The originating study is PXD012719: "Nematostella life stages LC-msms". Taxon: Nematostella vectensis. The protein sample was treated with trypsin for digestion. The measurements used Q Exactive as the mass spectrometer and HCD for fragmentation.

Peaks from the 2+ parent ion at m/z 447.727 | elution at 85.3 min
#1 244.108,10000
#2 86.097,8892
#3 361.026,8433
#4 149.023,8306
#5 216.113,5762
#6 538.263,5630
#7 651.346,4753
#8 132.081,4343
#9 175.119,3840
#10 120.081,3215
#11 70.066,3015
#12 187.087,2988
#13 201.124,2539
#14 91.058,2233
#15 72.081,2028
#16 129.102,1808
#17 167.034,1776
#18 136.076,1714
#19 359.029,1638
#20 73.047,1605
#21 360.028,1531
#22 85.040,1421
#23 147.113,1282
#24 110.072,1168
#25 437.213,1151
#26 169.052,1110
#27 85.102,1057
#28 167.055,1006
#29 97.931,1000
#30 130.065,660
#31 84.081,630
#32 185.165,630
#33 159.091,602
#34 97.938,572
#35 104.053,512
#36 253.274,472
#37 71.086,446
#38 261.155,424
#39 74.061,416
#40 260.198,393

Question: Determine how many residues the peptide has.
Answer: 7 residues.

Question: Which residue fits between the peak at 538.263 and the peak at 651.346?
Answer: The observed gap, 113.083, agrees with the residue mass of leucine or isoleucine (L/I), 113.084.

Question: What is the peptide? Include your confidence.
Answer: GWITFDR
Conf.: 0.95

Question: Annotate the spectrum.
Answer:
  244.108 b_2+
  86.097 immonium L/I
  216.113 a_2+
  538.263 y_4+
  651.346 y_5+
  175.119 y_1+
  120.081 immonium F
  437.213 y_3+
  159.091 immonium W
  74.061 immonium T

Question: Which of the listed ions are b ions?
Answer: b2.

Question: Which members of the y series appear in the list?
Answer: y1, y3, y4 and y5.

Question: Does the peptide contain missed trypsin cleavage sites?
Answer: Zero missed sites.

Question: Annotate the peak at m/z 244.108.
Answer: It is b_2+ at m/z 244.108: the first 2 residues (GW), charge 1+.